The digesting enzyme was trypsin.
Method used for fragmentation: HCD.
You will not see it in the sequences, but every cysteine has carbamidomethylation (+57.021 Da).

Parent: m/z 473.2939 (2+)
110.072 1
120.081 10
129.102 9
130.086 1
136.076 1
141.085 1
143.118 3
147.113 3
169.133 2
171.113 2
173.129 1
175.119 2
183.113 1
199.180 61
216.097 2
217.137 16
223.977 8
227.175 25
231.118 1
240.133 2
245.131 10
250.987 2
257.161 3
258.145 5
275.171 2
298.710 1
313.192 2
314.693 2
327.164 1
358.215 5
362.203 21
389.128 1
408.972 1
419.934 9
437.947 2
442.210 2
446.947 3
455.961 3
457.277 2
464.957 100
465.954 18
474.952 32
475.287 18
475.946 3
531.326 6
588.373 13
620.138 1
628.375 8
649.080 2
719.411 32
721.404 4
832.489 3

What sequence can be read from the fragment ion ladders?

The precursor appears at m/z 473.2939 with charge 2+; its neutral mass is 944.573 Da.

Starting from water plus a proton (19.018), the y series reads from the C-terminus:
y1 147.113: +128.095 = K
y2 275.171: +128.058 = Q
y3 362.203: +87.032 = S
y4 475.287: +113.084 = L/I
y5 588.373: +113.086 = L/I
y6 719.411: +131.038 = M
y7 832.489: +113.078 = L/I
Last y ion to whole peptide (MH+): 113.09 = L/I

With a proton (1.007) as the starting point, the b ladder from the N-terminus reads:
b2 227.175: +226.168 = a gap consistent with L/I + L/I
b3 358.215: +131.040 = M

Calculated mass 944.573 Da; matched peptide LLMIISQK. The mass differences alone cannot distinguish L from I.

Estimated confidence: very high, 99%
Matched peaks: 129.102 y(1)-H2O, 130.086 y(1)-NH3, 147.113 y(1), 199.180 a(2), 216.097 int(SQ), 217.137 int(LM-CO), 227.175 b(2), 245.131 int(LM), 257.161 y(2)-H2O, 258.145 y(2)-NH3, 275.171 y(2), 358.215 b(3), 362.203 y(3), 457.277 y(4)-H2O, 475.287 y(4), 588.373 y(5), 719.411 y(6), 832.489 y(7)